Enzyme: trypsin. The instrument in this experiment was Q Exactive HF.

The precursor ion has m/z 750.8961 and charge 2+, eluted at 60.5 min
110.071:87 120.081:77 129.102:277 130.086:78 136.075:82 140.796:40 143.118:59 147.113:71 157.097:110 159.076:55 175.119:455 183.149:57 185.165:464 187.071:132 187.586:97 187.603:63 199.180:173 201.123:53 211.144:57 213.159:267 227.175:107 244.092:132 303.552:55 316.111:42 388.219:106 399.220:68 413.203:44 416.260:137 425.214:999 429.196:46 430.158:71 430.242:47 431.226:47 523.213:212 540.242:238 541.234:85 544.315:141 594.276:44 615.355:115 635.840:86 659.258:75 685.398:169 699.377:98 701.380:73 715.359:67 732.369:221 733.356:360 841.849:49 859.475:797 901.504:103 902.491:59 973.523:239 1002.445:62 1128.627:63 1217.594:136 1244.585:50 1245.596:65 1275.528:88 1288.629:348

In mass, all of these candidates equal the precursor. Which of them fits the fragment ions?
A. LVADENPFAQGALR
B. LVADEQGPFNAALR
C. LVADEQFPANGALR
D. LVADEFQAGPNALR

A, i.e. LVADENPFAQGALR. The counts of b and y ions that match are 11 for A, 7 for B, 7 for C and 6 for D.

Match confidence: 0.99
Labelled peaks:
175.119,y1
416.260,y4
544.315,y5
615.355,y6
859.475,y8
430.242,y8++
973.523,y9
1217.594,y11
1288.629,y12
213.159,b2
399.220,b4
185.165,a2
316.111,int ADE
430.158,int ADEN
120.081,F immonium